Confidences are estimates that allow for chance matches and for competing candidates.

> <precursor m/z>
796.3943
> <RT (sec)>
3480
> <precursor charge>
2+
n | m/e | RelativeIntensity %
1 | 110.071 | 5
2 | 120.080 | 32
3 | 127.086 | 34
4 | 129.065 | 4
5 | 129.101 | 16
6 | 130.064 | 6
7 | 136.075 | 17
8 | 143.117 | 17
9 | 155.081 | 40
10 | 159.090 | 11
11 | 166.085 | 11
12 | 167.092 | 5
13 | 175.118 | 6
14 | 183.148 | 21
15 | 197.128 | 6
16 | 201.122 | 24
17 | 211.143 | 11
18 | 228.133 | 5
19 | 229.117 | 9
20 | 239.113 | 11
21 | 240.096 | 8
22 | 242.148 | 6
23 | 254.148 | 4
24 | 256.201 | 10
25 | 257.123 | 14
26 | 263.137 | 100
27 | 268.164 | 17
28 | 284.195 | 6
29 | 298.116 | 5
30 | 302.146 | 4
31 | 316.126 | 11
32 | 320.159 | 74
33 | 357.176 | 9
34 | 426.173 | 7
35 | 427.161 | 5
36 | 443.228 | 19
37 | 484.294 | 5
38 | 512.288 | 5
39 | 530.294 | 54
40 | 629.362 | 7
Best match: DIQQWEYVPLGPF (prob. 0.99)
Elemental formula: C77H106N16O21
Mass error: +1.4 ppm
Explained intensity: 78%
Backbone bonds with an ion: 7 of 12
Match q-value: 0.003
Observed mass: 1590.774 Da
Specificity: one end was not made by the enzyme
Residues whose order the peaks leave open: D1-I2, Q4-Y7, P9-L10
What each peak is: y2 = 263.137; y3 = 320.159; y5 = 530.294; int. GP = 155.081; int. GP-CO = 127.086; immonium F = 120.080; a2 = 201.122; int. PL-CO = 183.148; immonium Y = 136.075; int. PLG = 268.164; int. QQ = 257.123; y1 = 166.085; immonium W = 159.090; int. PL = 211.143; int. WE = 316.126; b3 = 357.176; b2 = 229.117; y6 = 629.362; int. VP = 197.128; int. IQ = 242.148; int. WE-H2O = 298.116; y3-H2O = 302.146

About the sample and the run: Digestion was done with trypsin. Fragmented using HCD.